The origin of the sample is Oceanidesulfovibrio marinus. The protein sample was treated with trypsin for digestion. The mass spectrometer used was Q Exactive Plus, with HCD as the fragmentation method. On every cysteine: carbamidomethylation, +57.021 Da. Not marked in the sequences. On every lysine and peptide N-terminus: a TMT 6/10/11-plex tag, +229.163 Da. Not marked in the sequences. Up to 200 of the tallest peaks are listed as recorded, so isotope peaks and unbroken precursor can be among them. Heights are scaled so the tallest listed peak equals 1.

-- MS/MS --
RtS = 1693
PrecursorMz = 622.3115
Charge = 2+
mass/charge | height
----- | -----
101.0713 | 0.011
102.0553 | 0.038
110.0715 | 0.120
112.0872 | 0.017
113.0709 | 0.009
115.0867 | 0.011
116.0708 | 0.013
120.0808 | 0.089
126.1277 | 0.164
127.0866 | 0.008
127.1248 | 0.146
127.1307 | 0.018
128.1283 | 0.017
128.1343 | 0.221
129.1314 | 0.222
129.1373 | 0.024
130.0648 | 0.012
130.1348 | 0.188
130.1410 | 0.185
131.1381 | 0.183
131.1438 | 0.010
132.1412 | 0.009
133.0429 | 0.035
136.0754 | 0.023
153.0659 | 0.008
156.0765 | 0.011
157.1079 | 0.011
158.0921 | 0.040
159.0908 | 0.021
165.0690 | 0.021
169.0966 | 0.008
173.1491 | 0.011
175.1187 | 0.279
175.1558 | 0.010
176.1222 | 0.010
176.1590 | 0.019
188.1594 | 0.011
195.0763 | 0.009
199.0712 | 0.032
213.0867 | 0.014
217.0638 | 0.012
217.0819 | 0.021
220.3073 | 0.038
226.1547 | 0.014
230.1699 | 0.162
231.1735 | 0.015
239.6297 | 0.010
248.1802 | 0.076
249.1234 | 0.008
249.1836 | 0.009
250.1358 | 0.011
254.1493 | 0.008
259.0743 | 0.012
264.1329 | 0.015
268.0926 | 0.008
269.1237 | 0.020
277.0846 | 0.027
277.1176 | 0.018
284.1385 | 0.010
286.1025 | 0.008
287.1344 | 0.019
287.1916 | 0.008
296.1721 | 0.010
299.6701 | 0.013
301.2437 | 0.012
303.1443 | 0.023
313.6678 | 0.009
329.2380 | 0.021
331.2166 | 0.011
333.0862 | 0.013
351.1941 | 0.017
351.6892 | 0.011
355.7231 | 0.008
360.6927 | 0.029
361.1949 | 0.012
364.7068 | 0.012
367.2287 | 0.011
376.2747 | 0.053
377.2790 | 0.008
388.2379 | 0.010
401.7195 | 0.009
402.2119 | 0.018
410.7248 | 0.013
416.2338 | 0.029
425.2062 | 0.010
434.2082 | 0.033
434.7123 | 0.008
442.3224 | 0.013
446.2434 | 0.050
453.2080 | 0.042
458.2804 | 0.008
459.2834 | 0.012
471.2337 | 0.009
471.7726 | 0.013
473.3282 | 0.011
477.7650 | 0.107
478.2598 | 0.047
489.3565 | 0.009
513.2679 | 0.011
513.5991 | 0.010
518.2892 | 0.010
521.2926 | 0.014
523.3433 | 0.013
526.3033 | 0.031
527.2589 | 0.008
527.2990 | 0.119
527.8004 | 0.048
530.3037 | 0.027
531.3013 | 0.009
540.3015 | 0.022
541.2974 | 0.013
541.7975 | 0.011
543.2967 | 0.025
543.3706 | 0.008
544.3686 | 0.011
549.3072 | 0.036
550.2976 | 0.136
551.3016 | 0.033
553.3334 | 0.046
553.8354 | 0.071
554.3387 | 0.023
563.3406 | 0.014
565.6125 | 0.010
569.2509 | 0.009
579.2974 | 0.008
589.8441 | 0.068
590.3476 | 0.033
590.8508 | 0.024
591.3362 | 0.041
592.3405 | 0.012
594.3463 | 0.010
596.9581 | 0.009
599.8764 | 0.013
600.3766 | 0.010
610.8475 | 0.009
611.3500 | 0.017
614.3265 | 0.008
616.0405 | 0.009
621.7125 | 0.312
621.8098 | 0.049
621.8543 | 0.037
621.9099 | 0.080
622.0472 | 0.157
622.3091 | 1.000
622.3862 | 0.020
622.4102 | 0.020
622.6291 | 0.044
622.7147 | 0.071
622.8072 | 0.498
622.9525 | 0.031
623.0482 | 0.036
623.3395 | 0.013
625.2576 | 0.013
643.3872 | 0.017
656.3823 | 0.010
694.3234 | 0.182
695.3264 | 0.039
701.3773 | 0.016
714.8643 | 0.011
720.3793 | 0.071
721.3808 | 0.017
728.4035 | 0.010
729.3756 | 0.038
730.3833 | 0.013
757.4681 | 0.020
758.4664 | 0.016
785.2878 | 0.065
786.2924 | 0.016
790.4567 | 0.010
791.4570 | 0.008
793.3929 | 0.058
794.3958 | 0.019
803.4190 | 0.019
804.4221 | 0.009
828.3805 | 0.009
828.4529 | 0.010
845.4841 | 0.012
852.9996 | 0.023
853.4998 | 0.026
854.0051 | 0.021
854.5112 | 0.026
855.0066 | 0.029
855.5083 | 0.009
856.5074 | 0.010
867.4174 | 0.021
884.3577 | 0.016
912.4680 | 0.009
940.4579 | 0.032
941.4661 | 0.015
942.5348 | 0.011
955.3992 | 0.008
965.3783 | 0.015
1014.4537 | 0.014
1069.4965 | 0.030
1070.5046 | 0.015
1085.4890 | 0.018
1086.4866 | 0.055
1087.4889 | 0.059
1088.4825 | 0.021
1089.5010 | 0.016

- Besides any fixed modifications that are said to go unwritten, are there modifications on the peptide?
  Nope.

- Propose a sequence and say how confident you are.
  GEYDVFER
Confidence in the match: 98%

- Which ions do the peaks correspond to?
  - precursor++, 622.3091
- y1+, 175.1187
- reporter, 129.1314
- reporter, 128.1343
- reporter, 130.1348
- reporter, 130.1410
- reporter, 131.1381
- b4+, 694.3234
- reporter, 126.1277
- tag ion, 230.1699
- reporter, 127.1248
- y4+, 550.2976
- F immonium, 120.0808
- b5+, 793.3929
- y1-NH3+, 158.0921
- b4+ M+1, 695.3264
- E immonium, 102.0553
- y4+ M+1, 551.3016
- b6+, 940.4579
- b7+, 1069.4965
- b2+, 416.2338
- reporter, 129.1373
- Y immonium, 136.0754
- b5+ M+1, 794.3958
- y2-NH3+, 287.1344
- reporter, 127.1307
- reporter, 128.1283
- R-NH3 immonium, 112.0872
- tag ion M+1, 231.1735
- b6+ M+1, 941.4661
- b7+ M+1, 1070.5046
- y1-H2O+, 157.1079
- a2+, 388.2379
- y1+ M+1, 176.1222
- reporter, 131.1438
- a6+, 912.4680
- y6+, 828.3805
- reporter M+1, 132.1412
- b3+, 579.2974
- b1+, 287.1916

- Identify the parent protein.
  Nickel ABC transporter, nickel/metallophore periplasmic binding protein (nikA, A0ABX6NJP1), residues 212 to 219.